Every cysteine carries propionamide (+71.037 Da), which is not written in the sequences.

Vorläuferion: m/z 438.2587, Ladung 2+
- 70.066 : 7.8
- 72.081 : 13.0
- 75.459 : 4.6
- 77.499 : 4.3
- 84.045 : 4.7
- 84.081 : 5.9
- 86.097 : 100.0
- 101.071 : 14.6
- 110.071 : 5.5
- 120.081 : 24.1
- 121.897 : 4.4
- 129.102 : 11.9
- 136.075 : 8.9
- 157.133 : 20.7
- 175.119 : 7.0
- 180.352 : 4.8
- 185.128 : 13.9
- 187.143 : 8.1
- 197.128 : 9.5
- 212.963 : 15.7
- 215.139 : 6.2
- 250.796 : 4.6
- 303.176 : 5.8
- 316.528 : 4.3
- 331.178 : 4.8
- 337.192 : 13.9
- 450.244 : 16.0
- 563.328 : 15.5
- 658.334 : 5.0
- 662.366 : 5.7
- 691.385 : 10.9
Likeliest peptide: LAQIFQR 99%
Elemental formula: C40H66N12O10 | Precursor error: +0.4 ppm | Bonds covered: 5 of 6 | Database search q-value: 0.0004 | Protein: Peroxisomal biosis factor 26 (PEX26, A0AAA9SBI2) | Protein positions: 308-314 | Protein's organism: Bos taurus | Residues whose order the peaks leave open: L1-A2
Peak identities: imm Q-NH3 84.045, imm L/I 86.097, imm Q 101.071, imm F 120.081, a2 157.133, y1 175.119, b2 185.128, y2 303.176, y3 450.244, y4 563.328, y5 691.385

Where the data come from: Sampled organism(s): Bos taurus. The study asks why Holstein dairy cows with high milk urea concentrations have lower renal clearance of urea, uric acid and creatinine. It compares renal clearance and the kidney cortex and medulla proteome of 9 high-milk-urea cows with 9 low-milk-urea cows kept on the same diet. Sample conditions: strain: German Holstein; material: kidney cortex and medulla; medium: total mixed ration, 15% crude protein. Protease used: trypsin. Instrument of acquisition: Q Exactive HF.